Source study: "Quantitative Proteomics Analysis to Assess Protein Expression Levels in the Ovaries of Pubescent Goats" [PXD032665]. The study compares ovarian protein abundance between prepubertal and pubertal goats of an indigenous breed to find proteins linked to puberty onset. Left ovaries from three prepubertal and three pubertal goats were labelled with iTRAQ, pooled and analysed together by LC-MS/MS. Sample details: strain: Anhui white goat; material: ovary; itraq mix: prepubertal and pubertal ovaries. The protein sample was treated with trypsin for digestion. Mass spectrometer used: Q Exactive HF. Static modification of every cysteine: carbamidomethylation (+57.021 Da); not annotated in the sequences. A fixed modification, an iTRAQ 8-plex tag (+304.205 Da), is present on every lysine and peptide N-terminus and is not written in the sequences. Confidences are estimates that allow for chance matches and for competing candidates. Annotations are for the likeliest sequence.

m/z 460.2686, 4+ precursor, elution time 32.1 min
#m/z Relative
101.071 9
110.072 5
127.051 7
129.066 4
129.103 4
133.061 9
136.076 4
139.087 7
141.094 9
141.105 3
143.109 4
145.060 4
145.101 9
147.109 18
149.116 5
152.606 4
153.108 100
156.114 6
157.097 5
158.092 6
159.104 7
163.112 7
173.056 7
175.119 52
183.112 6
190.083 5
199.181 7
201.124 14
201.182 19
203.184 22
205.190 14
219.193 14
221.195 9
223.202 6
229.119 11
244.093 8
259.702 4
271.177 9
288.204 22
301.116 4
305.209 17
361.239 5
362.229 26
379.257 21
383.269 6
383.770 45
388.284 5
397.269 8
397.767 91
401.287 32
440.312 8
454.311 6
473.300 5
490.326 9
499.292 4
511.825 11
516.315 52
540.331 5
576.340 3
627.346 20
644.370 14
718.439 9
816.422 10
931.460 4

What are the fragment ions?
- 397.767: b2(2+)
- 175.119: y1
- 516.315: y4
- 401.287: y3
- 362.229: b1
- 288.204: y2
- 627.346: y5-NH3
- 201.124: internal LD-CO
- 644.370: y5
- 511.825: b4(2+)
- 229.119: internal LD
- 816.422: y7
- 271.177: y2-NH3
- 718.439: internal KLDG
- 101.071: imm(Q)
- 244.093: internal N(+0.98)Q
- 173.056: internal DG
- 158.092: y1-NH3
- 454.311: b3(2+)
- 540.331: b5(2+)
- 301.116: internal GN(+0.98)Q
- 499.292: y4-NH3
- 931.460: y8
- 145.060: internal DG-CO

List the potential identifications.
* GKLDGN(+0.98)QDLIR - high